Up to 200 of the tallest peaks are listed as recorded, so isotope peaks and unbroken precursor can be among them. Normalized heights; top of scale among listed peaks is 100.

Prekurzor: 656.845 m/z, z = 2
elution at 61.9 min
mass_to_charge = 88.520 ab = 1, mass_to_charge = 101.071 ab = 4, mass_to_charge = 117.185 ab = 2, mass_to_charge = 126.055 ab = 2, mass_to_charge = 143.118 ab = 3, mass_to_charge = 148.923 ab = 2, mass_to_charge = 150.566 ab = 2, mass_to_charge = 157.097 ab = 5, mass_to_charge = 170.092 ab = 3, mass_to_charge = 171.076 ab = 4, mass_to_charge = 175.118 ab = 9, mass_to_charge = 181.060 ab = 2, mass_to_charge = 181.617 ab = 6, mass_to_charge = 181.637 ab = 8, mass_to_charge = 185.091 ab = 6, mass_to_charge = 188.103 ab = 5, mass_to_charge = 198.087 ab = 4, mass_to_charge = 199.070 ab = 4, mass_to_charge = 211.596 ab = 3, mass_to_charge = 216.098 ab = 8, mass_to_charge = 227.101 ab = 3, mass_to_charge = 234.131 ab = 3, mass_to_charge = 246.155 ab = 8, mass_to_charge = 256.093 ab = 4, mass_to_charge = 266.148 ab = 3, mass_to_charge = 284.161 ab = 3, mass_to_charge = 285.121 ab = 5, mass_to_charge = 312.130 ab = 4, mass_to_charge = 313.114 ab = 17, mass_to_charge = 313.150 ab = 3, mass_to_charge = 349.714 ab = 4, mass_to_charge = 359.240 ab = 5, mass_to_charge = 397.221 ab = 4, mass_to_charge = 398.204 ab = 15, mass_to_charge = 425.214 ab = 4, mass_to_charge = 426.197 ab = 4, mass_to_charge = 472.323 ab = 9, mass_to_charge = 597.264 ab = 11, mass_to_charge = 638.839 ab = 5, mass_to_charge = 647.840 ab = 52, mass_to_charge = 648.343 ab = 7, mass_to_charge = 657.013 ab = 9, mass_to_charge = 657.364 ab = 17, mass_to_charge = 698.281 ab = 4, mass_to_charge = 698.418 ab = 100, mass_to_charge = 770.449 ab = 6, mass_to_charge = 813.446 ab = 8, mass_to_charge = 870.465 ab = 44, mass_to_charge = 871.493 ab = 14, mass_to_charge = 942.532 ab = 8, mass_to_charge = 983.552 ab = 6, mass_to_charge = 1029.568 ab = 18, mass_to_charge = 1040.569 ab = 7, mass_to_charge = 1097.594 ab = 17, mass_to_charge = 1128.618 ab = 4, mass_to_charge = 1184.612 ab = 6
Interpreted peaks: 175.118 -> y1 +R, 246.155 -> y2 +A, 359.240 -> y3 +L, 472.323 -> y4 +L, 698.418 -> y6 +PE, 349.714 -> y6++, 813.446 -> y7 +D, 870.465 -> y8 +G, 983.552 -> y9 +L, 1040.569 -> y10 +G, 1097.594 -> y11 +G, 1184.612 -> y12 +S, 216.098 -> b2 +QS, 198.087 -> b2-H2O, 199.070 -> b2-NH3, 256.093 -> b3-NH3, 312.130 -> b4-H2O, 313.114 -> b4-NH3, 425.214 -> b5-H2O, 426.197 -> b5-NH3, 597.264 -> b7-H2O, 101.071 -> a1, 188.103 -> a2, 647.840 -> parent-H2O++, 227.101 -> int. PE, 648.343 -> parent-H2O++ isotope
Leading candidate: QSGGLGDPELLAR (0.99)
Modified residues: none
Calculated mass: 1311.6783 Da
Share of listed intensity explained: 68%
Neutral mass: 1311.675 Da
Stretches of unproven order: P8-E9

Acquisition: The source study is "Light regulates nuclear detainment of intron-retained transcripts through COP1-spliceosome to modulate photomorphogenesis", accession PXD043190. The sample was prepared from Arabidopsis thaliana. Conditions of this sample: genotype: DCS3 overexpression (HA tag); treatment: immunoprecipitation bait DCS3 (HA tag). Cleavage enzyme: trypsin. Precursors were fragmented using HCD; instrument: Orbitrap Fusion.